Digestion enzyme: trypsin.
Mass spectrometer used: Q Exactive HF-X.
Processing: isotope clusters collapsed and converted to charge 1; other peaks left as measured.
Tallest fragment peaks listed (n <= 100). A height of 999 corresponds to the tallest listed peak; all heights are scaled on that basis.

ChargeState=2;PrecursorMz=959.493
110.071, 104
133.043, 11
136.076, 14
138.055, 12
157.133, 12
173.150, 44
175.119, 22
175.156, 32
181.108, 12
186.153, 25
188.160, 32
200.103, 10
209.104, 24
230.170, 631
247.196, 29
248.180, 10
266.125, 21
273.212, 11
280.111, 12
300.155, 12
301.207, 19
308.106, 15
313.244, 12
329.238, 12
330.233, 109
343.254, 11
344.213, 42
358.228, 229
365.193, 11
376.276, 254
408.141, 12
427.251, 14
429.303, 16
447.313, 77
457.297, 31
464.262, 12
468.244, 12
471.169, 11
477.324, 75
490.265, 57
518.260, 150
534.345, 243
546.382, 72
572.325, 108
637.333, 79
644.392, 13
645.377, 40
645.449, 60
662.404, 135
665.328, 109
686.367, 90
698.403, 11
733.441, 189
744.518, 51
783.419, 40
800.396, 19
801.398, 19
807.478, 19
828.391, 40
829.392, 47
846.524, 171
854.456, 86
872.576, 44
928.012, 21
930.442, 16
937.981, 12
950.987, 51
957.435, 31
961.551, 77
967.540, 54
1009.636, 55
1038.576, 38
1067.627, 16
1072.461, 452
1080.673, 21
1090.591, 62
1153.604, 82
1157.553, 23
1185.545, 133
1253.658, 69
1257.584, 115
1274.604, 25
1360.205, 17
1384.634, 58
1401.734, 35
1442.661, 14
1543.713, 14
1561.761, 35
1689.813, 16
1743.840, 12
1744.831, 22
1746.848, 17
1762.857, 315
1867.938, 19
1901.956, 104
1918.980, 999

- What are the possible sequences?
  (tmt)-QC(cam)FYEDIAQGTK(tmt), 0.99

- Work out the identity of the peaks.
  133.043 Imm-C(cam), 136.076 Imm-Y, 200.103 internal AQ, 230.170 tag ion, 280.111 internal C(cam)F-CO, 300.155 internal DIA, 308.106 internal C(cam)F, 330.233 a1, 358.228 b1, 376.276 y1, 408.141 internal YED, 471.169 internal C(cam)FY, 477.324 y2, 490.265 a2, 518.260 b2, 534.345 y3, 637.333 a3, 644.392 y4-H2O, 645.377 y4-NH3, 662.404 y4, 665.328 b3, 733.441 y5, 800.396 a4, 801.398 a4 13C, 828.391 b4, 846.524 y6, 950.987 parent-NH3^2+, 957.435 b5, 961.551 y7, 1072.461 b6, 1090.591 y8, 1157.553 a7, 1185.545 b7, 1253.658 y9, 1384.634 b9

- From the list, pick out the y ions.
  y1, y2, y3, y4, y5, y6, y7, y8 and y9.